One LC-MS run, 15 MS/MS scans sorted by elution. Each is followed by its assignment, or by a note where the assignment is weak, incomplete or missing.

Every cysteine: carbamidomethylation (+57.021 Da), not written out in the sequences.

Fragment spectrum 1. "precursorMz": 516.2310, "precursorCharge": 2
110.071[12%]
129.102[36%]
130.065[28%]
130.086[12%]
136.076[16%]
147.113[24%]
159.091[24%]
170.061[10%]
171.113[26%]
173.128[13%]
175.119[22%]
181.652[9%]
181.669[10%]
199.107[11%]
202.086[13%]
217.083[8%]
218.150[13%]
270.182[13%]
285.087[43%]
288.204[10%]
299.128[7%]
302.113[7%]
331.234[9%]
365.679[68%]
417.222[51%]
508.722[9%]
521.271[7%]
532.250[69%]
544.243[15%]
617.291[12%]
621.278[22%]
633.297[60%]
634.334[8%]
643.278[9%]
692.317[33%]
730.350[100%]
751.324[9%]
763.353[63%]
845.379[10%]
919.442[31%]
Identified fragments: 159.091 -> immonium W, 171.113 -> int. PT-CO, 175.119 -> y1, 199.107 -> int. PT, 217.083 -> int. TN(+0.98), 302.113 -> b2, 365.679 -> y7^2, 417.222 -> y4, 532.250 -> y5, 633.297 -> y6, 730.350 -> y7, 845.379 -> y8
Best candidate: WDPTN(+0.98)GQGR
P(correct): 99%
Lower-ranked matches: none found
Chemical formula: C43H62N14O16 | Error: +0.6 ppm | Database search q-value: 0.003 | Measured neutral mass: 1030.447 Da

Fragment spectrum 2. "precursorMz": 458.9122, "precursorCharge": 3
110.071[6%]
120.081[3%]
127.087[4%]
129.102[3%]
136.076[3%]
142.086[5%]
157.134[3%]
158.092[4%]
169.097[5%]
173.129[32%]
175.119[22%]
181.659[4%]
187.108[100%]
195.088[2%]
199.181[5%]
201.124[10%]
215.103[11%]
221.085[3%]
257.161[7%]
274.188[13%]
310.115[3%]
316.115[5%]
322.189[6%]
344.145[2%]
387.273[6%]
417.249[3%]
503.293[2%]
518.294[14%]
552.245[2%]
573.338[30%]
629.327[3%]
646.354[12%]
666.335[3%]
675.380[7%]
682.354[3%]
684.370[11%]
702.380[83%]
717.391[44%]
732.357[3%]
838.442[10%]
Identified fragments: 110.071 -> immonium H, 136.076 -> immonium Y, 158.092 -> y1-NH3, 175.119 -> y1, 199.181 -> a2, 257.161 -> y2-NH3, 274.188 -> y2, 503.293 -> y5, 675.380 -> y7, 838.442 -> y8
Best candidate: LLDGHYTAGTAVR with an M+1 precursor
P(correct): 85%
Lower-ranked matches: none found
Chemical formula: C60H96N18O19 | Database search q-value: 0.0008 | Measured neutral mass: 1373.715 Da (M+1 peak)

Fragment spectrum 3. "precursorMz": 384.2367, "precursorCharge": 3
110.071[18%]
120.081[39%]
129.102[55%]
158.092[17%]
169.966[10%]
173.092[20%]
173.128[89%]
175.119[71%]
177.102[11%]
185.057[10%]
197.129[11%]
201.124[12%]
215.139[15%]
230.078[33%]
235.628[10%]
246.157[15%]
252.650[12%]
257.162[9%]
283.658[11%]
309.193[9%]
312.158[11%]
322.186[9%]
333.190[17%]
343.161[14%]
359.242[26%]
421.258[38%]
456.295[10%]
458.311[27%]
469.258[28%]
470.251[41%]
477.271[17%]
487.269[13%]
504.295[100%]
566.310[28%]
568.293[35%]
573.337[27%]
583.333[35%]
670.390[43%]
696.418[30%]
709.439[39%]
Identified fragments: 158.092 -> y1-NH3, 175.119 -> y1, 246.157 -> y2, 312.158 -> b3-NH3, 359.242 -> y3, 456.295 -> y4, 709.439 -> y7
Best candidate: AKELGLT(-18.01)PLAR
P(correct): 80%
Lower-ranked matches: none found
Measured neutral mass: 1149.688 Da

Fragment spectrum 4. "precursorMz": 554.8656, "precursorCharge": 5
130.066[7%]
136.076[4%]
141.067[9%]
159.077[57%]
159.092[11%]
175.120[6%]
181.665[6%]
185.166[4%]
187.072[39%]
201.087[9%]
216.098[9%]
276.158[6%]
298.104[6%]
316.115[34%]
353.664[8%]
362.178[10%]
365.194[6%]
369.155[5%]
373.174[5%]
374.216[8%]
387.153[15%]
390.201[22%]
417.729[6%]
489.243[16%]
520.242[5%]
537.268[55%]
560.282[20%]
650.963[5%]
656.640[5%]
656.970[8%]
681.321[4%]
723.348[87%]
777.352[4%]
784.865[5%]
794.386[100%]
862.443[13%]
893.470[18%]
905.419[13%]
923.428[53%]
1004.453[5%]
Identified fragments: 159.092 -> immonium W, 175.120 -> y1, 365.194 -> b3, 374.216 -> y3, 489.243 -> y4, 560.282 -> y5, 656.640 -> b18^3, 656.970 -> b18^3 iso1, 784.865 -> b14^2, 923.428 -> y17-NH3^2
Best candidate: NLHVWAGECHVHAGINGDELADQAR with an M+1 precursor
P(correct): 90%
Lower-ranked matches: none found
Chemical formula: C117H177N39O38S | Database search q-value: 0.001 | Measured neutral mass: 2769.292 Da (M+1 peak)

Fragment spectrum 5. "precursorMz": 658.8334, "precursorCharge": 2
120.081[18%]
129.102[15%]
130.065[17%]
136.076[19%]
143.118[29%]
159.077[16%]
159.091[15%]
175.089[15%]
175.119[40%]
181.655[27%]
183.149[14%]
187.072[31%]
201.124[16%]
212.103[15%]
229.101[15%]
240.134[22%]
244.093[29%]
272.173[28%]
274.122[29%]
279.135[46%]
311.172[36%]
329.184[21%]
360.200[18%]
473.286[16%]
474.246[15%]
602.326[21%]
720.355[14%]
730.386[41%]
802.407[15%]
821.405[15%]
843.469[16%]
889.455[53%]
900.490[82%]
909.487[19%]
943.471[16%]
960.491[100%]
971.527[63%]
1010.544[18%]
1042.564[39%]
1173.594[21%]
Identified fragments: 159.077 -> a2, 159.091 -> immonium W, 175.119 -> y1, 187.072 -> b2, 244.093 -> b3, 272.173 -> y2, 311.172 -> int. NTL-H2O, 329.184 -> int. NTL, 474.246 -> y3, 889.455 -> y7, 943.471 -> y8-NH3, 960.491 -> y8
Best candidate: ADGIASNTLW(+15.99)PR
P(correct): 75%
Lower-ranked matches: none found
Measured neutral mass: 1315.652 Da

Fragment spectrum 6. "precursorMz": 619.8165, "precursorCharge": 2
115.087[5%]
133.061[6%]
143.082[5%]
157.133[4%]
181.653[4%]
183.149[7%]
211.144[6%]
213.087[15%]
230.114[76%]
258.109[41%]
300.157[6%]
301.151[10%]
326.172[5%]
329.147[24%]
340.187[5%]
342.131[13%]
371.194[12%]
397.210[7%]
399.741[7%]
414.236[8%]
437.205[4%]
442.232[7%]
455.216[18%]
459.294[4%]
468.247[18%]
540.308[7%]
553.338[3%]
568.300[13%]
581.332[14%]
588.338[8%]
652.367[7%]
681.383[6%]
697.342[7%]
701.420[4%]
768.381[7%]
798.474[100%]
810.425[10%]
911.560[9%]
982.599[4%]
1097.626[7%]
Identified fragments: 133.061 -> y1, 183.149 -> a2, 211.144 -> b2, 213.087 -> y2-NH3, 230.114 -> y2, 326.172 -> b3, 329.147 -> int. EAQ, 342.131 -> int. PDE, 437.205 -> b4-H2O, 442.232 -> int. LEAQ, 455.216 -> b4, 568.300 -> b5, 681.383 -> b6, 697.342 -> int. PDELLE, 810.425 -> b7
Best candidate: LPDELLEAQPN
P(correct): 99%
Lower-ranked matches: none found
Chemical formula: C54H87N13O20 | Error: -0.5 ppm | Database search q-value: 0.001 | Measured neutral mass: 1237.618 Da | Termini: one end was not made by the enzyme

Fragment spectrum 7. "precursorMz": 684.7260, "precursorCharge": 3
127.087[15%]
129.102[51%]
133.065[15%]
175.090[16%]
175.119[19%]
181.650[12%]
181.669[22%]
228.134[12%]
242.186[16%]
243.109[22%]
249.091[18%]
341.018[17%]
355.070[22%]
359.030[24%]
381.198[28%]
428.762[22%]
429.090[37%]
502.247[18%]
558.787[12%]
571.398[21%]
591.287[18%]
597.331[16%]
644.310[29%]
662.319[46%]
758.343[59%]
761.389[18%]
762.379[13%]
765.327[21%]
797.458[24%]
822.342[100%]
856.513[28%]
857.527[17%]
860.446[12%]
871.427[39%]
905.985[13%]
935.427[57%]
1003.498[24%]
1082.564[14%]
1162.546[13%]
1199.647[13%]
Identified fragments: 129.102 -> y1-H2O, 242.186 -> b2, 428.762 -> y7^2, 797.458 -> y14^2, 856.513 -> y7, 1082.564 -> b10, 1199.647 -> y10
Best candidate: LKTDPAIIDDLPEKIEIK with an M+1 precursor
P(correct): 80%
Lower-ranked matches: none found
Measured neutral mass: 2051.156 Da (M+1 peak)

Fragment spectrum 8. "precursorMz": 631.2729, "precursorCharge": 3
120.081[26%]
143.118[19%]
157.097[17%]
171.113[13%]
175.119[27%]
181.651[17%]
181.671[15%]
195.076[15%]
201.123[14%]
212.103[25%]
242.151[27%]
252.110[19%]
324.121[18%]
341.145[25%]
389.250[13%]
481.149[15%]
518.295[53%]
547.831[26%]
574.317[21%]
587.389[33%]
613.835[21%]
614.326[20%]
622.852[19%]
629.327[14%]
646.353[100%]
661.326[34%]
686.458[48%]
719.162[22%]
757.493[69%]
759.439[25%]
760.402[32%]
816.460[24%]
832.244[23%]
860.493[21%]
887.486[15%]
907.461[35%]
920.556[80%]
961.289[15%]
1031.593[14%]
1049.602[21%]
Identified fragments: 175.119 -> y1, 252.110 -> b2, 389.250 -> y3, 481.149 -> b8^2, 518.295 -> y4, 629.327 -> y5-NH3, 646.353 -> y5, 719.162 -> b6, 759.439 -> y6, 832.244 -> b7, 860.493 -> y7, 961.289 -> b8
Best candidate: NHSPDDIEATIQEITR + an iron(III) ion in place of three protons (+52.911 Da) (site open)
P(correct): 90%
Lower-ranked matches: none found
Measured neutral mass: 1890.797 Da

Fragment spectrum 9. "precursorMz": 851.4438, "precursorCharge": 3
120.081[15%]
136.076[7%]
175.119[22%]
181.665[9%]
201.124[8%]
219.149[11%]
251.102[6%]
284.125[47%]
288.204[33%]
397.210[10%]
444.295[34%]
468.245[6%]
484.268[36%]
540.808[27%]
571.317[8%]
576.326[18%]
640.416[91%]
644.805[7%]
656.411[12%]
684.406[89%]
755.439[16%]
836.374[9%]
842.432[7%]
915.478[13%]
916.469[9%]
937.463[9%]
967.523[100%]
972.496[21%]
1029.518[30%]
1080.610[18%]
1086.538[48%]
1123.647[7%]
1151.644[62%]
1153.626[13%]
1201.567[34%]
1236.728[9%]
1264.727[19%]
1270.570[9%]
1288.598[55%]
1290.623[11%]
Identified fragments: 120.081 -> b2-NH3^2, 175.119 -> y1, 201.124 -> int. SL, 284.125 -> int. PAD, 288.204 -> y2, 397.210 -> int. LPAD, 444.295 -> y4, 468.245 -> int. PADLA, 484.268 -> b9^2, 540.808 -> b10^2, 571.317 -> b5, 576.326 -> b11^2, 640.416 -> y6, 644.805 -> y13^2, 656.411 -> a6, 684.406 -> b6, 755.439 -> y7, 915.478 -> y8, 967.523 -> b9, 972.496 -> y9, 1029.518 -> y10, 1080.610 -> b10, 1086.538 -> y11, 1123.647 -> a11, 1151.644 -> b11, 1201.567 -> y12, 1236.728 -> a12, 1264.727 -> b12, 1288.598 -> y13
Best candidate: RVEVSLPADLALSN(+0.98)GGGCDPVGVIR
P(correct): 40%
Lower-ranked matches: none found
Measured neutral mass: 2551.310 Da

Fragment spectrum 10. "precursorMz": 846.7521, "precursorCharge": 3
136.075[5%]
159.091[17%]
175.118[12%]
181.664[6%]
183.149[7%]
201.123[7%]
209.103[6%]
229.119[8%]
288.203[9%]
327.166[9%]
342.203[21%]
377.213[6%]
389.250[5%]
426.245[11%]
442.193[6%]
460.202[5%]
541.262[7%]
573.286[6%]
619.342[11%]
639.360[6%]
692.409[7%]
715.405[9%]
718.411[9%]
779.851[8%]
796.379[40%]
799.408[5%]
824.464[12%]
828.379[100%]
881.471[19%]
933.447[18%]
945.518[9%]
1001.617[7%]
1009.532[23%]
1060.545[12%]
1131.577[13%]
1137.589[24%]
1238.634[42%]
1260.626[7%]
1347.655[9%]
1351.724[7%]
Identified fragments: 159.091 -> immonium W, 175.118 -> y1, 201.123 -> b2, 327.166 -> b4-H2O, 389.250 -> y3, 573.286 -> b6, 779.851 -> y13^2, 796.379 -> y14-CH4SO^2, 799.408 -> y7, 828.379 -> y14^2, 933.447 -> y16^2
Best candidate: LSGSIDVPLPPEEAWM(+15.99)HASDLTR with an M+1 precursor
P(correct): 85%
Lower-ranked matches: none found
Chemical formula: C111H173N29O37S | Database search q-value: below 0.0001 | Measured neutral mass: 2537.234 Da (M+1 peak)

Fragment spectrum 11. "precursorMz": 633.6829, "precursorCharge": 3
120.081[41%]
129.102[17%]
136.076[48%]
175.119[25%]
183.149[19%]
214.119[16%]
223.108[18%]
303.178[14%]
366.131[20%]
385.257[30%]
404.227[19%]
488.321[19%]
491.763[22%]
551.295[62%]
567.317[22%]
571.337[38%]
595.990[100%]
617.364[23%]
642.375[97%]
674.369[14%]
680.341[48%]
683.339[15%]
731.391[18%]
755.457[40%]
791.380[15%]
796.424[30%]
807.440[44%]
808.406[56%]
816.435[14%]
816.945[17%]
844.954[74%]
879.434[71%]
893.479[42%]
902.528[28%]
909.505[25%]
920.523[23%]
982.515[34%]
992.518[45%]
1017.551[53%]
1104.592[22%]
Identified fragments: 175.119 -> y1, 183.149 -> a2, 404.227 -> y6^2, 488.321 -> y4, 595.990 -> y16^3, 617.364 -> y5, 674.369 -> y11^2, 731.391 -> y12^2, 807.440 -> y6, 844.954 -> y15^2, 893.479 -> y16^2, 920.523 -> y7
Best candidate: LPGGINSPDKLW(+3.99)ESLLR
P(correct): 90%
Lower-ranked matches: none found
Chemical formula: C85H139N23O26 | Error: +0.4 ppm | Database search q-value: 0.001 | Measured neutral mass: 1898.027 Da

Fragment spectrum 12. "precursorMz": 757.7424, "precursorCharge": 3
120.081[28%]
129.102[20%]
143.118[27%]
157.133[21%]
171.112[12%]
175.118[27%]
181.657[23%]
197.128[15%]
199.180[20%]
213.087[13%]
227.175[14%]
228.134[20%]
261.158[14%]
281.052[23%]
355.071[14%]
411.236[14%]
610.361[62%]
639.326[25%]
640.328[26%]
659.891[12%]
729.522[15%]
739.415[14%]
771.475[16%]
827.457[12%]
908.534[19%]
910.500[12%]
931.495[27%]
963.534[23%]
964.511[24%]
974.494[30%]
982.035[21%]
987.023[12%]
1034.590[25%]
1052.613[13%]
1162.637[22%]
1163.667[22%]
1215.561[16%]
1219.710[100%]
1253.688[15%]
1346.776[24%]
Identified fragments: 143.118 -> a2, 171.112 -> b2, 175.118 -> y1, 228.134 -> b3, 610.361 -> y10^2, 659.891 -> y11^2, 771.475 -> y6, 827.457 -> y14^2, 908.534 -> y7, 987.023 -> y16^2, 1219.710 -> y10
Best candidate: AVGATW(+31.99)YTAVPTIHQILLER
P(correct): 40%
Lower-ranked matches: none found
Measured neutral mass: 2270.205 Da

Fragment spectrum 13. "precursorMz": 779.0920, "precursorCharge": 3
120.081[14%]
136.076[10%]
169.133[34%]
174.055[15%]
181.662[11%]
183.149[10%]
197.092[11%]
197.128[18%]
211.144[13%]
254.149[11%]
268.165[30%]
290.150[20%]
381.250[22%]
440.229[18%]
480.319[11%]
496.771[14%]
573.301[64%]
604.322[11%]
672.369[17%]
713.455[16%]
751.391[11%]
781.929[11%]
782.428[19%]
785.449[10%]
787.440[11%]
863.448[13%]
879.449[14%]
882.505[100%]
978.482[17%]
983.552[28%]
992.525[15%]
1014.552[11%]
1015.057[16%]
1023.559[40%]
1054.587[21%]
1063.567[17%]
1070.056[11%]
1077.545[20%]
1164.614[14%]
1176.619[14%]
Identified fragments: 120.081 -> immonium F, 169.133 -> int. VP-CO, 183.149 -> int. PL-CO, 197.128 -> int. VP, 211.144 -> int. PL, 290.150 -> b2, 573.301 -> y5, 604.322 -> int. PGQAHL, 672.369 -> y6, 785.449 -> y7, 882.505 -> y8, 983.552 -> y9, 1014.552 -> y19-H2O^2, 1015.057 -> y19-NH3^2, 1023.559 -> y19^2, 1054.587 -> y10
Best candidate: VW(+3.99)PGQAHLFQLATPLVPEATR
P(correct): 40%
Lower-ranked matches: none found
Measured neutral mass: 2334.254 Da

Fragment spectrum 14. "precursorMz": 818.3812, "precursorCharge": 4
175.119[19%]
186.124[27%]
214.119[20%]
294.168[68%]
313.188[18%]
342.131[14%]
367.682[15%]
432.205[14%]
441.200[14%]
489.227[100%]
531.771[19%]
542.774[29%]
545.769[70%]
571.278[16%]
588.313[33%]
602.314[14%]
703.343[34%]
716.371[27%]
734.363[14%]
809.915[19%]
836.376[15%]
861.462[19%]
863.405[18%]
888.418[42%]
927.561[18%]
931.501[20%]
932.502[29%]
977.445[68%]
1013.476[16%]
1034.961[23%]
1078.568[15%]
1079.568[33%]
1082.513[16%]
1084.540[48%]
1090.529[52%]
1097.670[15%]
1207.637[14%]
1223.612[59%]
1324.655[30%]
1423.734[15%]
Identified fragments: 175.119 -> y1, 294.168 -> b2, 367.682 -> b6^2, 432.205 -> b7^2, 441.200 -> int. PDLD, 489.227 -> b8^2, 542.774 -> y11^2, 545.769 -> b9^2, 588.313 -> y6, 602.314 -> b10^2, 716.371 -> y7, 734.363 -> b6, 863.405 -> b7, 888.418 -> y9, 977.445 -> b8, 1084.540 -> y11, 1090.529 -> b9
Best candidate: RHPDLDENLISDVILGCVSPVGDQGGDIAR with an iron(III) ion in place of three protons (+52.911 Da); the site is not settled
P(correct): 40%
Lower-ranked matches: none found
Measured neutral mass: 3269.496 Da

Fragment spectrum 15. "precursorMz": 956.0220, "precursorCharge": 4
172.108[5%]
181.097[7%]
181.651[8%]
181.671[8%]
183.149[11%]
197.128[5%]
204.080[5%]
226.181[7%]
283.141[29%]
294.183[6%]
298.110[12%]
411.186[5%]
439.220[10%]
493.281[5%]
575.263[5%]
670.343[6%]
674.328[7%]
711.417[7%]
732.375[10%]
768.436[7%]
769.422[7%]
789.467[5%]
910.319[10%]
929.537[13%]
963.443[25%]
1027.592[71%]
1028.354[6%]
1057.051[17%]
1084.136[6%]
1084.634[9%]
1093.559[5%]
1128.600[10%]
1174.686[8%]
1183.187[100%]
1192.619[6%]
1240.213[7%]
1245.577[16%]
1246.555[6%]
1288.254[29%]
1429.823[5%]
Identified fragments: 197.128 -> int. PV, 204.080 -> a2, 283.141 -> int. PGQ, 294.183 -> int. PVP, 575.263 -> b5, 674.328 -> b6, 711.417 -> y7, 768.436 -> y8, 929.537 -> y18^2, 963.443 -> b9, 1027.592 -> y20^2, 1084.136 -> y21^2, 1084.634 -> y21^2 iso1, 1183.187 -> y23^2, 1245.577 -> b12, 1288.254 -> y25^2
Best candidate: CAPVFVM(+15.99)AAPGQPLPTLPVPVLRDELPGLGPLPATGR with an M+1 precursor
P(correct): 85%
Lower-ranked matches: none found
Chemical formula: C174H283N45O47S2 | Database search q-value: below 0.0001 | Measured neutral mass: 3820.059 Da (M+1 peak)

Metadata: The sample under study is from Mycobacterium tuberculosis H37Rv. The proteins were cleaved with trypsin. The peptides were measured on Orbitrap Eclipse.